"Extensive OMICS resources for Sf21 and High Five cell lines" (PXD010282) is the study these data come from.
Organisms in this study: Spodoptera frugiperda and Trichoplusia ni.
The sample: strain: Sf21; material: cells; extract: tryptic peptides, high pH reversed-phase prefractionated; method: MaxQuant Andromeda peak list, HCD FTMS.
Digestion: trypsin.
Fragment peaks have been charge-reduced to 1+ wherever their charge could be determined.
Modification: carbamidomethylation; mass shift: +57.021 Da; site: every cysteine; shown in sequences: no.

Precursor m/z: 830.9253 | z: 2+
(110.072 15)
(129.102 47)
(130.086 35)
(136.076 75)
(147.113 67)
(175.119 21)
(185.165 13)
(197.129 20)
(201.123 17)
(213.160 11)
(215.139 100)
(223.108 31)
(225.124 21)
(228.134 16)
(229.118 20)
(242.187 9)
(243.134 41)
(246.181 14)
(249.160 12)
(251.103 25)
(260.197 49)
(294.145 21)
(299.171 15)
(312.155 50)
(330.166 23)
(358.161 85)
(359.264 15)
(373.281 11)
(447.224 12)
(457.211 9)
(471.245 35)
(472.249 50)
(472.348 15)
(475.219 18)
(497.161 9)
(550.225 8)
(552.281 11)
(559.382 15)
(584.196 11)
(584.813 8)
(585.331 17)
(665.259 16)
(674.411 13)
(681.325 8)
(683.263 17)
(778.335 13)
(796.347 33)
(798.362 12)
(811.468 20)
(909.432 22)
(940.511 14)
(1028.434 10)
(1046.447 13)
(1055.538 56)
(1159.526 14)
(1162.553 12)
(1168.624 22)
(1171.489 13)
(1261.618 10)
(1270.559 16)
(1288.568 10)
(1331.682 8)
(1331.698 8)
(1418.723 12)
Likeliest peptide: ELSYIDEHDSVILK
Certainty: very strong
Other candidates: none found
Mods: none
Chemical formula: C74H117N17O26
Calculated mass: 1659.8356 Da
Error: +0.3 ppm
Share of listed intensity explained: 68%
Backbone bonds with an ion: 12 of 13
Measured neutral mass: 1659.836 Da
Fragment assignments: 147.113 -> y1 | 260.197 -> y2 | 373.281 -> y3 | 472.348 -> y4 | 559.382 -> y5 | 674.411 -> y6 | 811.468 -> y7 | 940.511 -> y8 | 1055.538 -> y9 | 1168.624 -> y10 | 584.813 -> y10^2+ | 1331.682 -> y11 | 1418.723 -> y12 | 243.134 -> b2 | 330.166 -> b3 | 1288.568 -> b11 | 129.102 -> y1-18 | 130.086 -> y1-17 | 242.187 -> y2-18 | 225.124 -> b2-18 | 312.155 -> b3-18 | 475.219 -> b4-18 | 1171.489 -> b10-18 | 1270.559 -> b11-18 | 215.139 -> a2 | 185.165 -> internal VI-28 | 201.123 -> internal LS | 213.160 -> internal VI | 223.108 -> internal SY-28 | 229.118 -> internal ID | 251.103 -> internal SY | 358.161 -> internal IDE | 497.161 -> internal DEHD | 110.072 -> immonium H | 136.076 -> immonium Y